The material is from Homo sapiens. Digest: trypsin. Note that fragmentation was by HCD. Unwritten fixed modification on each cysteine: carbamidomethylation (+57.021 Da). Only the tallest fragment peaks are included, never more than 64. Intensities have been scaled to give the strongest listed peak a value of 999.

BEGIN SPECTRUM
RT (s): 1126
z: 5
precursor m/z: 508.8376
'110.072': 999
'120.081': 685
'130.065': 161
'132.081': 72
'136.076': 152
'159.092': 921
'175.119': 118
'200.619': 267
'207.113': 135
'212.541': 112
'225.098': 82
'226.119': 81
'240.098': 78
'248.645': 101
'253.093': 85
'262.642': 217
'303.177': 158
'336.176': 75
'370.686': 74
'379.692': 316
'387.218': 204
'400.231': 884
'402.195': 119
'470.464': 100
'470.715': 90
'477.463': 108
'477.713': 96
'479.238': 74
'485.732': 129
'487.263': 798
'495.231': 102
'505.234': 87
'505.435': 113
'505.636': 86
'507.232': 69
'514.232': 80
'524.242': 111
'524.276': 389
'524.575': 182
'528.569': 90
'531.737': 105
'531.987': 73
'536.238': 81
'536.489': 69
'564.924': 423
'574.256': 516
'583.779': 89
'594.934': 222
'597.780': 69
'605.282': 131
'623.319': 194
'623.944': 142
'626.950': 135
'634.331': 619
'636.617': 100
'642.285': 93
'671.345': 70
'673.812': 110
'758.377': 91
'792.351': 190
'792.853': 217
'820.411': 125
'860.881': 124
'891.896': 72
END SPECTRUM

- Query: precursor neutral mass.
  The calculation (m/z − 1.00728) × 5 returns 2539.152 Da.

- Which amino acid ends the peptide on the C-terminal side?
  R, arginine.

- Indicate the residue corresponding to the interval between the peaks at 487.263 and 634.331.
  The spacing comes out at 147.068. That corresponds to phenylalanine (F), residue mass 147.068.

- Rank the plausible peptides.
  RMVHFSPDSHHHDHWFSPGAR (almost certain)

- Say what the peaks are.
  175.12	y1 +R
303.18	y3 +GA
400.23	y4 +P
200.62	y4 2+
487.26	y5 +S
634.33	y6 +F
820.41	y7 +W
479.24	y8 2+ +H
605.28	y10 2+ +HD
673.81	y11 2+ +H
495.23	y12 3+ +H
524.24	y13 3+ +S
891.90	y15 2+ +PD
594.93	y15 3+
623.94	y16 3+ +S
387.22	b3 +RMV
524.28	b4 +H
262.64	b4 2+
671.35	b5 +F
336.18	b5 2+
758.38	b6 +S
379.69	b6 2+
485.73	b8 2+ +PD
597.78	b10 2+ +SH
792.35	b13 2+ +HHD
528.57	b13 3+
860.88	b14 2+ +H
574.26	b14 3+
402.20	y7-NH3 2+
370.69	b6-H2O 2+
505.23	p-H2O 5+
505.44	p-NH3 5+
225.10	internal-SH
226.12	internal-PGA
253.09	internal-HD
110.07	imm H
120.08	imm F
159.09	imm W
505.64	p-NH3 5+ M+1
524.58	y13 3+ M+1
792.85	b13 2+ M+1

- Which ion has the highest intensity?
  For m/z 110.072, the assignment is imm H: the immonium ion of histidine.

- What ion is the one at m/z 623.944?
  The m/z 623.944 peak is y16 3+, meaning the last 16 residues (SPDSHHHDHWFSPGAR), charge 3+.

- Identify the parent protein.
  G patch domain-containing protein 2 (GPATCH2, Q9NW75), residues 377 to 397.

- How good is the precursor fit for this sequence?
  Computed m/z 508.8366, giving +2.0 ppm error.